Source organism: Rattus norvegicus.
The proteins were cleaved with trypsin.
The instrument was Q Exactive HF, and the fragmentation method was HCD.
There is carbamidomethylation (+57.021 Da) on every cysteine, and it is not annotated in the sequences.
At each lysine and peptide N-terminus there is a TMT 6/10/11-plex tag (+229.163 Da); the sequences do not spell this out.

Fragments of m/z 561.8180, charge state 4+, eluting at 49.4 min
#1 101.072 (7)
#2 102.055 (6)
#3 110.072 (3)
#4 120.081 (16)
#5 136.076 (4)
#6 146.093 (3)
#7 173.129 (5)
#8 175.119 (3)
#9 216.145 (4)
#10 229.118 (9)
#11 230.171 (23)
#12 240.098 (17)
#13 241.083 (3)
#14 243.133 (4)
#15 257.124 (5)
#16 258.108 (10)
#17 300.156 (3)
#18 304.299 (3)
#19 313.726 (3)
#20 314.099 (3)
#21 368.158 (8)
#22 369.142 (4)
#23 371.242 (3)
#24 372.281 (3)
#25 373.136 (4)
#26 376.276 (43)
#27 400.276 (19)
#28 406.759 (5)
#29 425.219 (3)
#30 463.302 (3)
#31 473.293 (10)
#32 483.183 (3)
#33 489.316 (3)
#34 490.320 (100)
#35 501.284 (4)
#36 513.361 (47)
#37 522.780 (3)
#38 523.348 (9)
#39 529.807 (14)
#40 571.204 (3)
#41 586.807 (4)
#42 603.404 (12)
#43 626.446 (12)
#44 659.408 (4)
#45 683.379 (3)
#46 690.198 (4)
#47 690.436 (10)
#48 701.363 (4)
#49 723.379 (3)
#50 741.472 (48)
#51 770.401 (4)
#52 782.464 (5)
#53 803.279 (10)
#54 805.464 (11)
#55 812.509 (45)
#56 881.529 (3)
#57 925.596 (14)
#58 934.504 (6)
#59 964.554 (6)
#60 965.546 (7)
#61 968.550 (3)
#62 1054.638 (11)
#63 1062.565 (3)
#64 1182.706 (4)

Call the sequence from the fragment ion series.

At charge 4+, a precursor m/z of 561.8180 gives a neutral mass of 2243.243 Da.

We read the y series from the C-terminus, starting from water plus a proton (19.018):
y1 376.276: +357.258 = K(+229.16)
y2 490.320: +114.044 = N
y3 603.404: +113.084 = L/I
y4 690.436: +87.032 = S
y5 805.464: +115.028 = D
y6 934.504: +129.040 = E
y7 1062.565: +128.061 = Q
What is left from the last y ion to MH+: 1181.69 = residues left unassigned

b ladder (N-terminus first), start = proton (1.007):
b2 400.276: +399.269 = a mass that would fit A + V, or G + L/I, after taking off the terminal +229.16
b3 513.361: +113.085 = L/I
b4 626.446: +113.085 = L/I
b5 741.472: +115.026 = D
b6 812.509: +71.037 = A
b7 925.596: +113.087 = L/I
b8 1054.638: +129.042 = E
b9 1182.706: +128.068 = Q

Partial sequence: <gap 399.269>LLDALEQQEDSLNK. L stands for leucine or isoleucine, which have the same mass.

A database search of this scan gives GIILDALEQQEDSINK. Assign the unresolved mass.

The gap of 399.269 is [TMT6plex]-GI, calculated 399.268.
Peptide mass: 2243.241 Da (calculated).

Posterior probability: 0.99
Peak annotations:
- y1, 376.276
- y2, 490.320
- y3, 603.404
- y4, 690.436
- y5, 805.464
- y6, 934.504
- y7, 1062.565
- b2, 400.276
- b3, 513.361
- b4, 626.446
- b5, 741.472
- b6, 812.509
- b7, 925.596
- b8, 1054.638
- b9, 1182.706
- y2-NH3, 473.293
- y7-H2O++, 522.780
- y8-H2O++, 586.807
- a2, 372.281
- internal-LD, 229.118
- internal-EQ-H2O, 240.098
- internal-LE, 243.133
- internal-QQ, 257.124
- internal-EQ, 258.108
- internal-LDA, 300.156
- internal-QED, 373.136
- imm(Q), 101.072
- imm(E), 102.055
- tag ion, 230.171